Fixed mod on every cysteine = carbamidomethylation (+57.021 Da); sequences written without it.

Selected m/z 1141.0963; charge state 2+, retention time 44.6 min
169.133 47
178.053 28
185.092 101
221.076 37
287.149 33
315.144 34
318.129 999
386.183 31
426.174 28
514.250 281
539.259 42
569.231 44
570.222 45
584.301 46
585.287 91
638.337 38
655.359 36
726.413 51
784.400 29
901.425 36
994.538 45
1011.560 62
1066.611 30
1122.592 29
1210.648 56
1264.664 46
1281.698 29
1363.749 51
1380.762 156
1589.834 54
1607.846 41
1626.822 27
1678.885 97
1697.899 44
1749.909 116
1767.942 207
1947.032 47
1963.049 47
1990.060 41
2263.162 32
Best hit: QWAGLVEKVQAAVGTSAAPVPSD (99%)
Error: +1.3 ppm; Explained intensity: 85%; Bond coverage: 12 of 22; Protein match: Apolipoprotein E (APOE, P02649); Position in protein: 293-315; Taxon: Homo sapiens; Neutral mass: 2280.178 Da; Order not fixed by the main ion series: Q1-W2, G4-V6, K8-V9, Q10-A11, G14-A17, P19-V20, S22-D23
Annotation:
221.076	y(2) +SD
318.129	y(3) +P
514.250	y(5) +PV
585.287	y(6) +A
901.425	y(10)
1626.822	y(17)
315.144	b(2) +QW
386.183	b(3) +A
655.359	b(6) +GLV
784.400	b(7) +E
1011.560	b(9) +KV
1210.648	b(11) +QA
1281.698	b(12) +A
1380.762	b(13) +V
1767.942	b(18)
426.174	b(4)-NH3
539.259	b(5)-NH3
638.337	b(6)-NH3
994.538	b(9)-NH3
1122.592	b(10)-NH3
1264.664	b(12)-NH3
1363.749	b(13)-NH3
1607.846	b(16)-H2O
1678.885	b(17)-H2O
1749.909	b(18)-H2O
1947.032	b(20)-NH3
287.149	a(2)
185.092	internal PS

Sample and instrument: The sample is from Homo sapiens. Experimental condition: material: serum. A protease was not used on the sample before the peptides were measured. Instrument: Q Exactive.